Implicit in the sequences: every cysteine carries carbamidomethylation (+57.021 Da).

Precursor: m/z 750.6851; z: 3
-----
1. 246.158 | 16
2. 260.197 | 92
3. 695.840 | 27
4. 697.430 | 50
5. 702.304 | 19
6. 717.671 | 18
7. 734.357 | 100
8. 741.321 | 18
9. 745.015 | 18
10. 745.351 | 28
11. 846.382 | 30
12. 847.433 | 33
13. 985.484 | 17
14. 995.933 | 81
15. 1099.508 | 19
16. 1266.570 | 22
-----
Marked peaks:
m/z 260.197: y2
m/z 734.357: y6
m/z 847.433: y7
m/z 1099.508: y9
m/z 695.840: y11^2
m/z 846.382: y14^2
m/z 745.351: b7
m/z 1266.570: b11
m/z 702.304: b12^2
m/z 995.933: b17^2
m/z 745.015: precursor-NH3^3
Possible identities:
1. TSQNKGEDKYDHISEEEIK 0.90
Elemental formula: C94H148N26O38
Monoisotopic mass: 2249.0448 Da
Explained intensity: 80%
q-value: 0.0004
Measured neutral mass: 2249.033 Da
Residues whose order the peaks leave open: T1-K5, G6-E7, K9-Y10, S14-E17, I18-K19

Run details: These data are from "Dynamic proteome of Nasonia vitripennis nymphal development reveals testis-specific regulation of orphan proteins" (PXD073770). This one is from Nasonia vitripennis. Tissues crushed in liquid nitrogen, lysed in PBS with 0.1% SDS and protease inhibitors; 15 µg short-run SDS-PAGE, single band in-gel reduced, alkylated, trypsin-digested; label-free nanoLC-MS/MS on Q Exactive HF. Protein cleavage by trypsin. Recorded on Q Exactive HF.